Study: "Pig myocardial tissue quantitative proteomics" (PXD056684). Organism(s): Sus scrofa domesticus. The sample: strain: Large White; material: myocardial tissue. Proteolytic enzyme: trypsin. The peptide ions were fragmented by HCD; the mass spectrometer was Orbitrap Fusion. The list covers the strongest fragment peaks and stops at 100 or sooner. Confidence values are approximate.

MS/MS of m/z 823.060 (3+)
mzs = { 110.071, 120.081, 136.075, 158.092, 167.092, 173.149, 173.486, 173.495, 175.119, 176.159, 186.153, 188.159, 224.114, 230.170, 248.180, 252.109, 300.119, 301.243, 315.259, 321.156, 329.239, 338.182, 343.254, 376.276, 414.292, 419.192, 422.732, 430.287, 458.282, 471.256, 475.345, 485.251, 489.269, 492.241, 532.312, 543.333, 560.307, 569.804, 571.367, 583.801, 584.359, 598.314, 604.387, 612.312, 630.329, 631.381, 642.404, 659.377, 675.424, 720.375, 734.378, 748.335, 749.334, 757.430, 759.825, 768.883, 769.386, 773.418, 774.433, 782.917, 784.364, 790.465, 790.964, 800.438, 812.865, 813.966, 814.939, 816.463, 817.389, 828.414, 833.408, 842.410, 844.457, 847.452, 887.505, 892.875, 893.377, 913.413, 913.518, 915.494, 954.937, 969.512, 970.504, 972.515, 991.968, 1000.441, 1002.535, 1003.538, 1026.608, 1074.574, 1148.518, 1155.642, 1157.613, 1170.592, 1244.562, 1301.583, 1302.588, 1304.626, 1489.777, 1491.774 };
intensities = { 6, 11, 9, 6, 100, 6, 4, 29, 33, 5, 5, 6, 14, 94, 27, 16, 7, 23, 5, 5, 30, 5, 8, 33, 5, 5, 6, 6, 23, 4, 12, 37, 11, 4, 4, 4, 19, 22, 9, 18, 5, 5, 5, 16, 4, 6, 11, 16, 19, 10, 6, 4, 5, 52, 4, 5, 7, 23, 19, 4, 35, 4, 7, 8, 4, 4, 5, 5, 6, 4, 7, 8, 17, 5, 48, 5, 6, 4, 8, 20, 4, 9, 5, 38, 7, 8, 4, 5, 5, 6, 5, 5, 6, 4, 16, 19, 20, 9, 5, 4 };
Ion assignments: 175.12 -> y1 +R, 338.18 -> y2 +Y, 485.25 -> y3 +F, 784.36 -> y6 +PSD, 913.41 -> y7 +E, 1000.44 -> y8 +S, 1244.56 -> y10 +PF, 1301.58 -> y11 +G, 748.34 -> y12^2 +H(+57.02), 329.24 -> b1 +(+229.16)-V, 489.27 -> b2 +C(+57.02), 560.31 -> b3 +A, 659.38 -> b4 +V, 773.42 -> b5 +N, 844.46 -> b6 +A, 915.49 -> b7 +A, 972.52 -> b8 +G, 583.80 -> b9^2 +H(+57.02), 612.31 -> b10^2 +G, 734.38 -> b12^2 +PF, 842.41 -> b14^2 +SE, 991.97 -> b17^2 +PSD, 158.09 -> y1-NH3, 321.16 -> y2-NH3, 471.26 -> b2-H2O, 768.88 -> b13-H2O^2, 833.41 -> b14-H2O^2, 301.24 -> a1, 532.31 -> a3, 631.38 -> a4, 816.46 -> a6, 817.39 -> parent-NH3^3, 300.12 -> int PSD, 110.07 -> imm H, 120.08 -> imm F, 136.08 -> imm Y, 230.17 -> intact tag, 769.39 -> b13-H2O^2+i, 1302.59 -> y11+i
Proposed peptide: (+229.16)-VC(+57.02)AVNAAGH(+57.02)GPFSEPSDFYR, fairly high
Bonds covered: 16 of 19
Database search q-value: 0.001
Observed mass: 2466.158 Da